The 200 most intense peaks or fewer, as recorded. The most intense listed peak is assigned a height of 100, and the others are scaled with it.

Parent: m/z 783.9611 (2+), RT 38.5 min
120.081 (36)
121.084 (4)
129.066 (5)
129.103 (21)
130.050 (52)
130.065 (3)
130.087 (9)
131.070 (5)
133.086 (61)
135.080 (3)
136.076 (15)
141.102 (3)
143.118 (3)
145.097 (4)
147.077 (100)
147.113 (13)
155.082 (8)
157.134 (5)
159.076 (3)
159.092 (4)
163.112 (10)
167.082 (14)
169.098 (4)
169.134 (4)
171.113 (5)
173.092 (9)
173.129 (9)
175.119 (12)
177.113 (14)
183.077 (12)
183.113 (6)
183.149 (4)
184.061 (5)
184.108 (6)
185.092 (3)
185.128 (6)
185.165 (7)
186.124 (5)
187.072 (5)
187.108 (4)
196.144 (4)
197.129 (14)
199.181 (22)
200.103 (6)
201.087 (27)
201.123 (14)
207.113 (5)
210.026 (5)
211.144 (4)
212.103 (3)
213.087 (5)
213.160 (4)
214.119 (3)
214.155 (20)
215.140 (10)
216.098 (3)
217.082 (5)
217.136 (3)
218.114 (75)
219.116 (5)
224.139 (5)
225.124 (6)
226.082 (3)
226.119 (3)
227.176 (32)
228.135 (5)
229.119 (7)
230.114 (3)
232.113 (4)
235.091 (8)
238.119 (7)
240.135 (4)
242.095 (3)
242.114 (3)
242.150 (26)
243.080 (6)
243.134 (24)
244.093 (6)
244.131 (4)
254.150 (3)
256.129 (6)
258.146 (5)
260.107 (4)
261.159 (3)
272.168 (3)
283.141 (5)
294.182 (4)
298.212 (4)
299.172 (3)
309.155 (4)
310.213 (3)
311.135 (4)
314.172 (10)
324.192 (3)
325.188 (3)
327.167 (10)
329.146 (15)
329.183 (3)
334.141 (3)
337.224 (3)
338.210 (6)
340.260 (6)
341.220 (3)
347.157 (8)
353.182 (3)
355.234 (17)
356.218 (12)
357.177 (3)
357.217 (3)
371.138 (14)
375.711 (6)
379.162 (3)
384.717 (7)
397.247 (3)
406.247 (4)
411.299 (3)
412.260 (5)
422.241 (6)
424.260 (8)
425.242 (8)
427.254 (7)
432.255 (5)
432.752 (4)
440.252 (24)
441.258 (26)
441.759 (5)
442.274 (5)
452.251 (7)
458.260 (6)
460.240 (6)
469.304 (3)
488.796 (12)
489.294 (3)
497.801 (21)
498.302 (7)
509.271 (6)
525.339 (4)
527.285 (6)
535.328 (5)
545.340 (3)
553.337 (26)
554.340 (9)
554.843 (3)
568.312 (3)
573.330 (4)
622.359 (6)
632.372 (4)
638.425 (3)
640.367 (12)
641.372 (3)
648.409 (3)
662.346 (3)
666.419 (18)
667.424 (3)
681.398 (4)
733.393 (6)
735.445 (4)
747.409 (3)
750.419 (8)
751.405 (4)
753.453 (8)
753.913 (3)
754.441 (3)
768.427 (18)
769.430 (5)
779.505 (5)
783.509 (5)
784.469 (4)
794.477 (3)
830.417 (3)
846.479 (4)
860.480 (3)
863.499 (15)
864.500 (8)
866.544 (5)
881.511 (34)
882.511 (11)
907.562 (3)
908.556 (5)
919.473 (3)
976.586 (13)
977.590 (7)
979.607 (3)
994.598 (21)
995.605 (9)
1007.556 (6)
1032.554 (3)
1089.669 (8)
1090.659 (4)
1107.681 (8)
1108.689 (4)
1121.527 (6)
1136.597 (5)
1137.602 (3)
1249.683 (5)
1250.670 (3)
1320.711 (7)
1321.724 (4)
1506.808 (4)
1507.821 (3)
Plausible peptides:
- QLLSPGTALILLEAQ (fairly high)
PTMs: none | Elemental formula: C71H123N17O22 | Monoisotopic mass: 1565.9029 Da | Explained intensity: 42% | Bonds covered: 9 of 14 | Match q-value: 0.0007 | Precursor neutral mass: 1565.908 Da | Termini: one end was not made by the enzyme
Identified fragments: y1-H2O 129.066, y1-NH3 130.050, y1 147.077, y2-H2O 200.103, y2-NH3 201.087, internal GTA-H2O 212.103, a2 214.155, y2 218.114, y2 isotope 219.116, b2-H2O 224.139, b2-NH3 225.124, internal GTA 230.114, internal PGT-H2O 238.119, internal SPG 242.114, b2 242.150, internal PGT 256.129, internal ALI 298.212, internal LEA 314.172, internal PGTA 327.167, y3-H2O 329.146, b3-H2O 337.224, b3-NH3 338.210, internal LIL 340.260, y3 347.157, b3 355.234, internal LLE 356.218, internal ALIL 411.299, b4-H2O 424.260, b4-NH3 425.242, internal LLEA 427.254, internal PGTAL 440.252, y4 460.240, internal ILLE 469.304, internal PGTALI 553.337, internal PGTALI isotope 554.340, y5 573.330, b8-H2O 750.419, b8-NH3 751.405, b8 768.427, b8 isotope 769.430, b9-H2O 863.499, b9-H2O isotope 864.500, b9 881.511, b9 isotope 882.511, b10-H2O 976.586, b10-H2O isotope 977.590, b10 994.598, b10 isotope 995.605, b11-H2O 1089.669, b11-NH3 1090.659, b11 1107.681, b11 isotope 1108.689

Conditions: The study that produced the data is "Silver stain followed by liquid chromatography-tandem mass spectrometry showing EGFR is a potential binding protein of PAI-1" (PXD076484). The sample derives from Homo sapiens. Sample details: strain: Panc-1; material: pancreatic ductal adenocarcinoma cells; treatment: pull-down with bait Flag-PAI-1; extract: anti-Flag immunoprecipitate. Protein digestion was performed with trypsin. Instrument: Q Exactive Plus (fragmentation by HCD).